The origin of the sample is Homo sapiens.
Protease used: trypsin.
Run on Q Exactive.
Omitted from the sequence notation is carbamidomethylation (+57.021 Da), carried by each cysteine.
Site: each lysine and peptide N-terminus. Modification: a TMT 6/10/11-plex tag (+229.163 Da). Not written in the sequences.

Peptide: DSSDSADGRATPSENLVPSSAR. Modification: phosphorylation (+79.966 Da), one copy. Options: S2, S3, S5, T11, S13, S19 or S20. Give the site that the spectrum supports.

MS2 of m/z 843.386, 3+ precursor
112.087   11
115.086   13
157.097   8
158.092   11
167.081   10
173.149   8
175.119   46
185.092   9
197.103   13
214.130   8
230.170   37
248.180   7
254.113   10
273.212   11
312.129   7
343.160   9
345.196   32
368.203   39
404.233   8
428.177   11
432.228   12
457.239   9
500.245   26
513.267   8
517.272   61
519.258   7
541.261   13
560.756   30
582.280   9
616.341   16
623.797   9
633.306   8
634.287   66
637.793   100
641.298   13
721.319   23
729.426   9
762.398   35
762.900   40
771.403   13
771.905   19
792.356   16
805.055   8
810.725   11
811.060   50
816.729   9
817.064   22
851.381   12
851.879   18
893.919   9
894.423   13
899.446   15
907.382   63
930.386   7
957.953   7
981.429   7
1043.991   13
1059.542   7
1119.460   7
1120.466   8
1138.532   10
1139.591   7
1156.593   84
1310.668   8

The evidence from y10 at 1059.542 and y11 at 1156.593 fits T11 and not S13. The observation of b9²⁺ at 560.756, b5 at 721.319 and b7 at 907.382 is consistent with T11 and inconsistent with S5. Take b9²⁺ at 560.756, b4 at 634.287 and b7 at 907.382: this evidence fits T11 and not S3. The modified residue is T11: DSSDSADGRAT[+79.9663]PSENLVPSSAR.

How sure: 99%
Explained peaks:
ion	m/z
y1	175.12
y5	517.27
y6	616.34
y7	729.43
y10	1059.54
y11	1156.59
b1	345.20
b2	432.23
b3	519.26
b4	634.29
b5	721.32
b6	792.36
b7	907.38
b9²⁺	560.76
y1-NH3	158.09
y5-NH3	500.25
y13-H3PO4	1310.67
y15-H3PO4²⁺	762.40
b11-H3PO4²⁺	637.79
b15-H3PO4²⁺	851.38
a2	404.23
precursor-H3PO4³⁺	810.73
internal PS-CO	157.10
internal PS-H2O	167.08
internal PS	185.09
internal GR	214.13
internal PSSA	343.16
internal PSEN	428.18
internal PSENL	541.26
imm(R-NH3)	112.09
cleaved tag	230.17
y15-H3PO4²⁺ iso1	762.90
b15-H3PO4²⁺ iso1	851.88